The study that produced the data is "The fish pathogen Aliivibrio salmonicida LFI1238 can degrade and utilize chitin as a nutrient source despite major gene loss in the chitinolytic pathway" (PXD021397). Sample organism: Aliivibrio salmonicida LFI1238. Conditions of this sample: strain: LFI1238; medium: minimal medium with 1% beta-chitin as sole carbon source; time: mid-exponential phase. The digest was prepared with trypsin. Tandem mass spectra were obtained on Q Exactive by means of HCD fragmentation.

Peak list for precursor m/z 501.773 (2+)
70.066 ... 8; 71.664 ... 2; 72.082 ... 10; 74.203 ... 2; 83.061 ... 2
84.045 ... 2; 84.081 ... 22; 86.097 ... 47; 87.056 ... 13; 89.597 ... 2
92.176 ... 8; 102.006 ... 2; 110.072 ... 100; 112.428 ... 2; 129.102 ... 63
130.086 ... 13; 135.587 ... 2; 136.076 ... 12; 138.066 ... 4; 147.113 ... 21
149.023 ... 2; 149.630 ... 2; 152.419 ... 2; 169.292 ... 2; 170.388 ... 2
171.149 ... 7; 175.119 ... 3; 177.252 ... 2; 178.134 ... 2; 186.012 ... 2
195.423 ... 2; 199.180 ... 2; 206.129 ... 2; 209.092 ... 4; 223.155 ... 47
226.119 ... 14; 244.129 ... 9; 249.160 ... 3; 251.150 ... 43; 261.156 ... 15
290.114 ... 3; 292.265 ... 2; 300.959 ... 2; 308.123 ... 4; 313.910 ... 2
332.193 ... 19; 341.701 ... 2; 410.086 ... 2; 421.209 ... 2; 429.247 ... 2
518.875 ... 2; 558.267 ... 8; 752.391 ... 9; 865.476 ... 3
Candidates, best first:
1. HLGSYIANK	99%
Formula: C45H71N13O13; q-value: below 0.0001; Observed mass: 1001.531 Da
Marked peaks: {"Imm-K-NH3": 84.081, "Imm-L/I": 86.097, "Imm-N": 87.056, "Imm-H": 110.072, "y1-H2O": 129.102, "y1-NH3": 130.086, "Imm-Y": 136.076, "y1": 147.113, "a2": 223.155, "y2-NH3": 244.129, "b2": 251.150, "y2": 261.156, "internal GSY-H2O": 290.114, "internal GSY": 308.123, "y3": 332.193, "internal LGSY": 421.209, "b5": 558.267, "y7": 752.391, "y8": 865.476}